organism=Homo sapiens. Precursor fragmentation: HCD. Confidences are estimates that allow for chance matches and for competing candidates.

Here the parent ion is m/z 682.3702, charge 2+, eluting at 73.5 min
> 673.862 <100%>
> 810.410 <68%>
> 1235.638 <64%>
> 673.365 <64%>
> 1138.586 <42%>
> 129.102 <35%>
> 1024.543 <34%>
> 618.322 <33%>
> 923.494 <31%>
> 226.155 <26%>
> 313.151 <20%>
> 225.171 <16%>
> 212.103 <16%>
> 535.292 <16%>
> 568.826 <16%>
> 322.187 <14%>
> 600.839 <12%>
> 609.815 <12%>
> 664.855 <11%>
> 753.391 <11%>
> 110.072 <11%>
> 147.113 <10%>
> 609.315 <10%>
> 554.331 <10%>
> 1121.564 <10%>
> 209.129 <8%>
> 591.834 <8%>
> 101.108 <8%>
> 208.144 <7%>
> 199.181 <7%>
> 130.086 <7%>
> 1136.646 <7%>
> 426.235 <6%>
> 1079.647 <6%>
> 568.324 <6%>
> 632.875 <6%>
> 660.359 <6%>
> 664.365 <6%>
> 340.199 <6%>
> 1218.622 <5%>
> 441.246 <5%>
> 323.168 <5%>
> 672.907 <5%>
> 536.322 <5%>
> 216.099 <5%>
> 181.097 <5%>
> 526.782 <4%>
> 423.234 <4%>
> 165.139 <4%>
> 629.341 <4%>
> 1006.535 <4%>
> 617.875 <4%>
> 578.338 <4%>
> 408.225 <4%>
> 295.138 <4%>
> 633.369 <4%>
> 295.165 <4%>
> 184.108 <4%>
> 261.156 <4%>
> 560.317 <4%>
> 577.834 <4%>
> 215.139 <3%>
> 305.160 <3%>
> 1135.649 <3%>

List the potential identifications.
KPNTLGSNTRLY (very high)

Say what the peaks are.
  101.108 a1
  184.108 PN-CO internal
  208.144 b2-H2O
  209.129 b2-NH3
  212.103 PN internal
  215.139 TL internal
  216.099 NT internal
  226.155 b2
  295.138 PNT-H2O internal
  295.165 y2
  313.151 PNT internal
  322.187 b3-H2O
  323.168 b3-NH3
  340.199 b3
  423.234 b4-H2O
  426.235 PNTL internal
  441.246 b4
  526.782 b10-NH3^2
  535.292 b10^2
  536.322 b5-H2O
  554.331 b5
  591.834 b11^2
  609.315 y11-H2O^2
  609.815 y11-NH3^2
  618.322 y11^2
  673.365 precursor-H2O^2
  673.862 precursor-NH3^2
  753.391 y6
  810.410 y7
  923.494 y8
  1006.535 y9-H2O
  1024.543 y9
  1121.564 y10-NH3
  1138.586 y10
  1218.622 y11-NH3
  1235.638 y11

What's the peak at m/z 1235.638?
m/z 1235.638: y11, the last 11 residues (PNTLGSNTRLY), charge 1+.